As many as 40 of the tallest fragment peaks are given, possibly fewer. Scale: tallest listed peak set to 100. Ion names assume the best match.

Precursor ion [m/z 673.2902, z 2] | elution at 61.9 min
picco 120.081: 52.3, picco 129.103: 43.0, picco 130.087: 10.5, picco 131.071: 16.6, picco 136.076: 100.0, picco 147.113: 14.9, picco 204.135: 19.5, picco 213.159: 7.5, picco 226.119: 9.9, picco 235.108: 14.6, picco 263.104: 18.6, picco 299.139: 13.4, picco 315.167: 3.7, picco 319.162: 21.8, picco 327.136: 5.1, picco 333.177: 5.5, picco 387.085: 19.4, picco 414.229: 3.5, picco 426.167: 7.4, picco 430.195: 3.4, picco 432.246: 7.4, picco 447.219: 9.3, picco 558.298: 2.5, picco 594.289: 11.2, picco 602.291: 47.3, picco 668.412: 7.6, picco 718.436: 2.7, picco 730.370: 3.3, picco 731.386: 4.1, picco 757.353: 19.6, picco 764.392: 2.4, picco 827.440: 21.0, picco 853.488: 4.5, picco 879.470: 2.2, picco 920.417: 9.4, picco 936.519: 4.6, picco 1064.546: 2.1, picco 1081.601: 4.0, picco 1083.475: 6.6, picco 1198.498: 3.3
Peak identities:
mz,ion
147.113,y1 +K
204.135,y2 +G
333.177,y3 +E
447.219,y4 +N
594.289,y5 +F
757.353,y6 +Y
920.417,y7 +Y
1083.475,y8 +Y
1198.498,y9 +D
263.104,b2 +FD
426.167,b3 +Y
129.103,y1-H2O
130.087,y1-NH3
315.167,y3-H2O
430.195,y4-NH3
235.108,a2
299.139,internal-YY-CO
327.136,internal-YY
120.081,imm F
136.076,imm Y
Potential peptides: {"FDYYYFNEGK": 0.99}
Formula: C66H80N12O19
Calculated monoisotopic mass: 1344.5663 Da
Matched intensity: 66%
Bond coverage: 9 of 9
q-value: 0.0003
Protein: Mitochondrial-processing peptidase subunit alpha, putative (PF3D7_0523100, Q8I3N3)
Observed mass: 1344.566 Da

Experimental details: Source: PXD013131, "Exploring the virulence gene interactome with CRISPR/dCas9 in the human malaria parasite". The sample was obtained from Plasmodium falciparum 3D7. Conditions of this sample: strain: 3D7. The protease here was trypsin. The fragmentation method was HCD, and the measurements were made on Q Exactive HF-X.